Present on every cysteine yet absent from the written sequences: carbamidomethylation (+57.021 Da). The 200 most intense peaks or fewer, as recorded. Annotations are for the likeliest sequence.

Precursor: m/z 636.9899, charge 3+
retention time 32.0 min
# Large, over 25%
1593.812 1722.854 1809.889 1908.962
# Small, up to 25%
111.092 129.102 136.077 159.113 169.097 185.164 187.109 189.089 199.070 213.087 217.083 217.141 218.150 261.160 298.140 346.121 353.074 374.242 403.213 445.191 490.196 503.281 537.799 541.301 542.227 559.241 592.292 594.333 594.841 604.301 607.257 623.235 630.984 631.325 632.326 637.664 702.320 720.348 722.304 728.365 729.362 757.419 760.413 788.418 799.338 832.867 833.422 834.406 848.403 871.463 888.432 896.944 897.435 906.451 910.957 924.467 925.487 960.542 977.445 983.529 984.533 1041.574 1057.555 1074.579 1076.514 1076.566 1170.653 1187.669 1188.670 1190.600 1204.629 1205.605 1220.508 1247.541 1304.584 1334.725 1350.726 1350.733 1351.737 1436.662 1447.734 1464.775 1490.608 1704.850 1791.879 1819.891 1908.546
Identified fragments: 261.160 (y2); 374.242 (y3); 503.281 (y4); 632.326 (y5); 760.413 (y6); 960.542 (y8); 1074.579 (y9); 537.799 (y9 2+); 1187.669 (y10); 594.333 (y10 2+); 1350.726 (y11); 1464.775 (y12); 1593.812 (y13); 1722.854 (y14); 1809.889 (y15); 187.109 (b2); 445.191 (b4); 559.241 (b5); 722.304 (b6); 129.102 (y1-H2O); 1057.555 (y9-NH3); 1170.653 (y10-NH3); 1447.734 (y12-NH3); 788.418 (y13-H2O 2+); 1704.850 (y14-H2O); 1791.879 (y15-H2O); 896.944 (y15-NH3 2+); 169.097 (b2-H2O); 298.140 (b3-H2O); 159.113 (a2); 630.984 (precursor-H2O 3+); 1908.962 (precursor); 189.089 (internal-SE-CO); 199.070 (internal-SE-H2O); 217.083 (internal-SE); 136.077 (Y immonium); 1188.670 (y10 iso1); 1351.737 (y11 iso1)
Top hit: VSEENYINSIKEEINK
P(correct): 0.99
Formula: C82H133N21O31; Explained intensity: 77%; Backbone bonds with an ion: 13 of 15; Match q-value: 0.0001; Source protein: 5-methyltetrahydropteroyltriglutamate--homocysteine S-methyltransferase (CEY00_Acc23028, A0A2R6Q478)

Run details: The sample was prepared from Actinidia chinensis. Extracellular vesicles (pollensomes) were isolated from the medium of kiwi pollen germinated in vitro and profiled by proteomics. The aim was to characterise the vesicle proteome and its markers such as ALIX homolog. The sample: material: extracellular vesicles from pollen; treatment: germinated pollen; medium: germination medium (10% sucrose, boric acid, calcium nitrate). Peptides were produced with trypsin as the protease. What were the spectra measured on? TripleTOF 6600.